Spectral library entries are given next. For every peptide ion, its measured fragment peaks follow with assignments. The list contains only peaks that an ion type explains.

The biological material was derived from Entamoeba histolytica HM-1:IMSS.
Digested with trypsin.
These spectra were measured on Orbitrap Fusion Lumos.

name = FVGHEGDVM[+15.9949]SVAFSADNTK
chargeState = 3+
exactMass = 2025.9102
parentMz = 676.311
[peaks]
219.149 <180> "a(2)"
247.144 <243> "b(2)"
248.161 <53> "y(2)"
318.181 <999> "int. VAF"
362.203 <82> "y(3)"
477.231 <79> "y(4)"
494.713 <84> "b(9)(2+)"
529.224 <142> "b(10)-H2O(2+)"
538.229 <48> "b(10)(2+)"
548.268 <98> "y(5)"
570.267 <36> "b(5)"
635.299 <244> "y(6)"
742.317 <152> "b(7)"
764.359 <35> "y(7)-H2O"
782.367 <275> "y(7)"
813.388 <36> "a(8)"
835.390 <42> "y(8)-H2O"
841.384 <279> "b(8)"
853.404 <449> "y(8)"
952.473 <37> "y(9)"
988.420 <72> "b(9)"
1039.505 <89> "y(10)"
1057.439 <131> "b(10)-H2O"
1075.445 <75> "b(10)"
$$$$
Certainty: 99%

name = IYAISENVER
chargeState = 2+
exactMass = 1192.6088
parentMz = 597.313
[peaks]
136.076 <821> "Imm-Y"
157.134 <81> "int. AI-CO"
173.129 <18> "int. IS-CO"
175.119 <155> "y(1)"
185.129 <40> "int. AI"
201.124 <26> "int. IS"
207.113 <59> "int. YA-CO"
235.108 <66> "int. YA"
249.160 <666> "a(2)"
277.155 <438> "b(2)"
304.162 <18> "y(2)"
348.192 <236> "b(3)"
500.246 <19> "y(4)-NH3"
517.271 <80> "y(4)"
646.316 <92> "y(5)"
716.314 <22> "y(6)-NH3"
733.347 <656> "y(6)"
846.431 <400> "y(7)"
899.455 <22> "y(8)-H2O"
900.450 <23> "y(8)-NH3"
917.468 <999> "y(8)"
1080.531 <226> "y(9)"
$$$$
Certainty: 99%

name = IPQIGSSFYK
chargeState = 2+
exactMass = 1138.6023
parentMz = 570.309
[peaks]
120.081 <232> "Imm-F"
129.102 <329> "y(1)-H2O"
130.086 <171> "y(1)-NH3"
136.076 <389> "Imm-Y"
147.113 <332> "y(1)"
183.149 <167> "a(2)"
198.124 <200> "int. PQ-CO"
211.144 <105> "b(2)"
226.119 <793> "int. PQ"
292.166 <32> "y(2)-H2O"
310.176 <210> "y(2)"
321.192 <32> "b(3)-H2O"
339.202 <220> "b(3)"
456.235 <133> "y(8)-H2O(2+)"
457.244 <67> "y(3)"
465.242 <36> "y(8)(2+)"
505.253 <262> "y(9)-NH3(2+)"
513.766 <999> "y(9)(2+)"
544.277 <81> "y(4)"
631.309 <66> "y(5)"
688.329 <669> "y(6)"
801.413 <867> "y(7)"
911.461 <95> "y(8)-H2O"
912.446 <311> "y(8)-NH3"
929.471 <377> "y(8)"
1026.525 <231> "y(9)"
$$$$
Certainty: 99%

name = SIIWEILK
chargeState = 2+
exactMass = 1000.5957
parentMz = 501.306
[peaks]
129.102 <58> "y(1)-H2O"
130.086 <24> "y(1)-NH3"
147.113 <91> "y(1)"
159.092 <40> "Imm-W"
173.128 <999> "a(2)"
199.180 <34> "int. II-CO"
201.123 <226> "b(2)"
215.139 <15> "int. EI-CO"
227.175 <17> "int. II"
242.187 <13> "y(2)-H2O"
243.134 <17> "int. EI"
260.197 <85> "y(2)"
272.176 <44> "int. IW-CO"
300.171 <109> "int. IW"
314.207 <15> "b(3)"
316.129 <113> "int. WE"
356.219 <12> "int. EIL"
373.281 <88> "y(3)"
401.249 <17> "y(6)(2+)"
429.213 <292> "int. IWE"
484.315 <14> "y(4)-H2O"
542.296 <104> "int. IIWE"
688.402 <281> "y(5)"
801.486 <313> "y(6)"
$$$$
Certainty: 90%
Lower-ranked matches: SIIWELLK - 5%